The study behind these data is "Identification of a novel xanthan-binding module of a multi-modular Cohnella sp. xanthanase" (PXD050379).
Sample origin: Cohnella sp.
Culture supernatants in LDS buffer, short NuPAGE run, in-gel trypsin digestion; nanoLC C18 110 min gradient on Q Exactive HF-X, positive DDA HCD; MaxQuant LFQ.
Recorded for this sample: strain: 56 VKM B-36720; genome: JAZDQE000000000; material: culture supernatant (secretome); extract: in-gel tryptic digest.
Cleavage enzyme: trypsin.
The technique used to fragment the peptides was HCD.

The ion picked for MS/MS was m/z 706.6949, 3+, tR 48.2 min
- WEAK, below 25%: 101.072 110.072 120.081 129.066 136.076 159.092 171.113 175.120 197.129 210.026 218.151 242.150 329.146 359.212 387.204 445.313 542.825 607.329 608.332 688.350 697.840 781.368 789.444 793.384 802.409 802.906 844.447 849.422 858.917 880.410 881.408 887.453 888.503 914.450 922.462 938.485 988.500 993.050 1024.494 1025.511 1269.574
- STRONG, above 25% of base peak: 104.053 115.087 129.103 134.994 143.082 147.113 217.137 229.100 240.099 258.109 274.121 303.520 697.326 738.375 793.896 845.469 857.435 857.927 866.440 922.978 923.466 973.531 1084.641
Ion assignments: 147.11 [y(1)]; 218.15 [y(2)]; 445.31 [y(4)]; 845.47 [y(8)]; 973.53 [y(9)]; 738.38 [y(13)^2+]; 802.41 [y(14)^2+]; 866.44 [y(15)^2+]; 922.98 [y(16)^2+]; 988.50 [y(17)^2+]; 143.08 [b(2)]; 274.12 [b(3)]; 387.20 [b(4)]; 129.10 [y(1)-18]; 793.90 [y(14)-17^2+]; 857.44 [y(15)-18^2+]; 857.93 [y(15)-17^2+]; 115.09 [a(2)]; 359.21 [a(4)]; 171.11 [internal VA]; 242.15 [internal IQ]; 101.07 [Imm-Q]; 104.05 [Imm-M]; 159.09 [Imm-W]; 802.91 [y(14)^2+ M+1]
Peptide candidates:
- AAMIQQGNW(diox)IQGDIDKVAK (confidence 85%)
Mods: dioxidation on W9
Chemical formula: C91H148N26O30S
Explained intensity: 52%
Backbone bonds with an ion: 10 of 18
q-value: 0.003